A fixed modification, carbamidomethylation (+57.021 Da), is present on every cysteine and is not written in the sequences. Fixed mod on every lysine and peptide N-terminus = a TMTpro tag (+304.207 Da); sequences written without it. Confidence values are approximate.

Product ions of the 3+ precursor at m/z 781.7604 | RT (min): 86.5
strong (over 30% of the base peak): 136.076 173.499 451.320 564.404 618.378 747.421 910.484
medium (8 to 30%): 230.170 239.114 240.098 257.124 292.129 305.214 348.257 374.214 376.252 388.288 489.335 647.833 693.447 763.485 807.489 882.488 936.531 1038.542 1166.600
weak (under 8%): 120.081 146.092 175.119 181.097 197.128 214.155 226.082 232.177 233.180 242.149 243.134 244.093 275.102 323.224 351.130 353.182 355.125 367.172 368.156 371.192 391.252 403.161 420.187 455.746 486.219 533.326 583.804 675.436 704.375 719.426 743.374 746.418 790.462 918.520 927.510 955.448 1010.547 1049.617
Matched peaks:
451.320  y1
564.404  y2
693.447  y3
807.489  y4
936.531  y5
1049.617  y6
376.252  b1
489.335  b2
618.378  b3
747.421  b4
910.484  b5
1038.542  b6
1166.600  b7
675.436  y3-H2O
790.462  y4-NH3
918.520  y5-H2O
348.257  a1
719.426  a4
882.488  a5
1010.547  a6
214.155  internal QL-CO
226.082  internal EN-H2O
242.149  internal QL
243.134  internal LE
244.093  internal EN
257.124  internal QQ
292.129  internal YQ
353.182  internal QLE-H2O
371.192  internal QLE
420.187  internal YQQ
486.219  internal LENE
136.076  Y immonium
305.214  intact tag
Putative peptide: ALEEYQQQLENELK
Estimated probability: 99%
Modifications: only the fixed ones; Formula: C91[13C]14H169N21[15N]4O34; Theoretical neutral mass: 2342.2615 Da; Precursor error: -0.9 ppm; Cleavages seen: 13 of 13; Protein: Utrophin (Utrn, G3V7L1); Position in protein: 892-905

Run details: This one is from Rattus norvegicus. The sample: material: whole brain. Digestion protease: trypsin. MS instrument: Orbitrap Fusion | fragmentation: HCD.